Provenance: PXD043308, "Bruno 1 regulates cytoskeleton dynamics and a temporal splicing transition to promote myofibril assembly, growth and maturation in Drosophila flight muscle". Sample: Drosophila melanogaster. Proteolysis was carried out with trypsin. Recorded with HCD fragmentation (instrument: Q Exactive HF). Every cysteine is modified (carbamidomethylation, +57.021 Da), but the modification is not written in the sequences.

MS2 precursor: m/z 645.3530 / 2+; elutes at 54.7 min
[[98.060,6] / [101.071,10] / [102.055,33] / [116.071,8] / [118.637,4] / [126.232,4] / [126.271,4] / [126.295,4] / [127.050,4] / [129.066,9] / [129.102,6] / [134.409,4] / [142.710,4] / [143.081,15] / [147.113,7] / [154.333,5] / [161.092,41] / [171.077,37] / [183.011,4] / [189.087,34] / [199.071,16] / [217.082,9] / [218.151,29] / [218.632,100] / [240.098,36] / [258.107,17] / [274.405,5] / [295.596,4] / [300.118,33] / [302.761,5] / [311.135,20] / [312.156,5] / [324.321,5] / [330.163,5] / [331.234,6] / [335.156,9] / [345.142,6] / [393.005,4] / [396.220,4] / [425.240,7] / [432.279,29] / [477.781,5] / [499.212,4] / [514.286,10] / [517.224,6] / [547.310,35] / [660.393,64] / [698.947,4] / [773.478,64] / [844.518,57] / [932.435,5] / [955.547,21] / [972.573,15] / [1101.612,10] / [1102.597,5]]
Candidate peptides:
1. TSEQALLDTIAK, almost certain, 99%
Mods: none
Calculated monoisotopic mass: 1288.6874 Da
From protein: ATP synthase subunit alpha, mitochondrial (blw, P35381)
Species: Drosophila melanogaster
Precursor neutral mass: 1288.691 Da
Fragment annotation: y7 773.48, y6 660.39, y8 844.52, a2 161.09, b2-H2O 171.08, internal EQ-H2O 240.10, y5 547.31, b2 189.09, imm(E) 102.06, b3-H2O 300.12, y2 218.15, y4 432.28, y9-NH3 955.55, internal EQ 258.11, internal SE-H2O 199.07, y9 972.57, imm(Q) 101.07, y10 1101.61, internal SE 217.08, y1 147.11, y3 331.23, internal SEQ 345.14, y1-H2O 129.10, b5 517.22, y9-H2O++ 477.78, b5-H2O 499.21